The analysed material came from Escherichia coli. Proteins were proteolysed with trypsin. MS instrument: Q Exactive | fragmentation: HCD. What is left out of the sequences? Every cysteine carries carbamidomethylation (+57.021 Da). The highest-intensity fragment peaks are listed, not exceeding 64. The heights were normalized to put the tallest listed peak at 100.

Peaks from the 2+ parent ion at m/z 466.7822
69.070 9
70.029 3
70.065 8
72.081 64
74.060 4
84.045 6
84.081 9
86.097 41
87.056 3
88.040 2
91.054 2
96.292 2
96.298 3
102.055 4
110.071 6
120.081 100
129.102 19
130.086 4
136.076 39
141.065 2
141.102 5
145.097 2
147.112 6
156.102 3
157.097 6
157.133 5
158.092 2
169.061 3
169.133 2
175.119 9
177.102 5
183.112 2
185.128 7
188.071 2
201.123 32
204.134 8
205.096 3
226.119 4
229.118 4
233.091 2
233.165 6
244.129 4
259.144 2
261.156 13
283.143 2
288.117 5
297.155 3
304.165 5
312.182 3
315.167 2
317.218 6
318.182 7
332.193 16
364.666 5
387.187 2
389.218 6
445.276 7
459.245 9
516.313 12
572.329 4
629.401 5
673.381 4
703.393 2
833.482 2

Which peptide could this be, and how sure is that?
VGFLAIANK
Assignment confidence: 99%

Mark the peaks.
m/z 147.112: y1 +K
m/z 261.156: y2 +N
m/z 332.193: y3 +A
m/z 445.276: y4 +I
m/z 516.313: y5 +A
m/z 629.401: y6 +L
m/z 833.482: y8 +GF
m/z 157.097: b2 +VG
m/z 304.165: b3 +F
m/z 130.086: y1-NH3
m/z 244.129: y2-NH3
m/z 315.167: y3-NH3
m/z 129.102: a2
m/z 157.133: internal-LA-CO
m/z 177.102: internal-GF-CO
m/z 185.128: internal-LA
m/z 205.096: internal-GF
m/z 318.182: internal-GFL
m/z 389.218: internal-GFLA
m/z 72.081: imm(V)
m/z 84.081: imm(K-NH3)
m/z 86.097: imm(L/I)
m/z 87.056: imm(N)
m/z 120.081: imm(F)

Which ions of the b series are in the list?
b2 and b3.